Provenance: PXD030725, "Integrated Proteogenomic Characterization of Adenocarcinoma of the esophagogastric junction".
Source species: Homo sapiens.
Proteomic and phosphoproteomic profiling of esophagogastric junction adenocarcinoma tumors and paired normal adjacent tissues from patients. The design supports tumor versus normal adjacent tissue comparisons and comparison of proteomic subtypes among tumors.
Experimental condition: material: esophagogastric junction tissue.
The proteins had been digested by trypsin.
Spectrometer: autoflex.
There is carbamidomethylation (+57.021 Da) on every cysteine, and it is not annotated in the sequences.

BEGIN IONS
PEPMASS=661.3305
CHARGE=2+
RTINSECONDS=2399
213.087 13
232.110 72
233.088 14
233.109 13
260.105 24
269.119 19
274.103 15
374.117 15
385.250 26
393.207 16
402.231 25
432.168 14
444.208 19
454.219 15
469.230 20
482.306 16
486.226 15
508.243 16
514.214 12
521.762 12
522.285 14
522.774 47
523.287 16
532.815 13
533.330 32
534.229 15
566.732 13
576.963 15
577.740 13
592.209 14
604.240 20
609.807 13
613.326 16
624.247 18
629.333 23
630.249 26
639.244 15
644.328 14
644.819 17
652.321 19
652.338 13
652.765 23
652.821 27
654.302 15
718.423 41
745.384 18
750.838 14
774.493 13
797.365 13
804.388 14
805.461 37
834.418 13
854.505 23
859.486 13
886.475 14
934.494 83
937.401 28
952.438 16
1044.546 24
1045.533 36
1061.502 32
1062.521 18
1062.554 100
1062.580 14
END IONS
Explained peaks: 385.250 y3 +IPR, 718.423 y6 +SVF, 805.461 y7 +S, 934.494 y8 +E, 1062.554 y9 +Q, 260.105 b2 +CV, 604.240 b5 +QES, 937.401 b8 +SVF, 1044.546 y9-H2O, 1045.533 y9-NH3, 522.774 y9-H2O^2+, 232.110 a2, 652.321 parent-H2O^2+, 652.821 parent-NH3^2+, 432.168 int. QESS, 444.208 int. VQES
Peptide: CVQESSVFIPR
Conf.: 99%
Other candidates: -
PTMs: only the fixed ones; Elemental formula: C57H92N16O18S; Calculated mass: 1320.6496 Da; Precursor mass error: -2.4 ppm; Taxon: Homo sapiens; Precursor neutral mass: 1320.646 Da; Stretches of unproven order: C1-V2, S6-F8, I9-R11